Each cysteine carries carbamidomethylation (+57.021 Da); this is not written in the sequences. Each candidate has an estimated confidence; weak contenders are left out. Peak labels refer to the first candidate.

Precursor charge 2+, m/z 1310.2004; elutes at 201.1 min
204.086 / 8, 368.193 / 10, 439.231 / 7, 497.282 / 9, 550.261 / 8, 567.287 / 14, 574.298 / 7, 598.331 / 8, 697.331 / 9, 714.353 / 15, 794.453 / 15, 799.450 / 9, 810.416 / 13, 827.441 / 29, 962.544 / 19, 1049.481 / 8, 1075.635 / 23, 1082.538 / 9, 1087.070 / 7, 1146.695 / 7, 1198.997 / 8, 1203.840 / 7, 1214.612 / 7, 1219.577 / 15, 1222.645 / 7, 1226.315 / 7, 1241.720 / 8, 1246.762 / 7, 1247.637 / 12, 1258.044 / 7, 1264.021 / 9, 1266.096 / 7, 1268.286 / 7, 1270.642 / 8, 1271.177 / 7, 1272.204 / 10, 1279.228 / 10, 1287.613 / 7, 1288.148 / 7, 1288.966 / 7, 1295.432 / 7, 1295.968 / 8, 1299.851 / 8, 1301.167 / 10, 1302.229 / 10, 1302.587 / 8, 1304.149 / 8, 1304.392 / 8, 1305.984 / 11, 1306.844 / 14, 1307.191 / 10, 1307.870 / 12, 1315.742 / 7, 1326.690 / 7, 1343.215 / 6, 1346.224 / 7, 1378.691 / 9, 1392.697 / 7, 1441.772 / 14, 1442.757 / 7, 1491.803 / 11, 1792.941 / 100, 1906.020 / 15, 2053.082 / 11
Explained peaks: 497.282 = y4, 598.331 = y5 +T, 794.453 = y7 +PV, 962.544 = y9 +PA, 1075.635 = y10 +L, 1491.803 = y14, 1792.941 = y17 +PGF, 1906.020 = y18 +L, 2053.082 = y19 +F, 368.193 = b4, 439.231 = b5 +A, 567.287 = b6 +Q, 714.353 = b7 +F, 827.441 = b8 +L, 550.261 = b6-NH3, 697.331 = b7-NH3, 810.416 = b8-NH3, 799.450 = a8, 1301.167 = prec-H2O++
Sequence: PGVNAQFLPGFLMGDLPAPVTPQPR (99%)
Molecular formula: C121H187N31O32S | Share of listed intensity explained: 47% | Cleavages seen: 11 of 24 | Source protein: Nucleoporin NUP35 (NUP35, Q8NFH5) | Protein positions: 28-52 | Organism: Homo sapiens

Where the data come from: organism=Homo sapiens. Protein digestion was performed with trypsin. The data were collected using HCD fragmentation.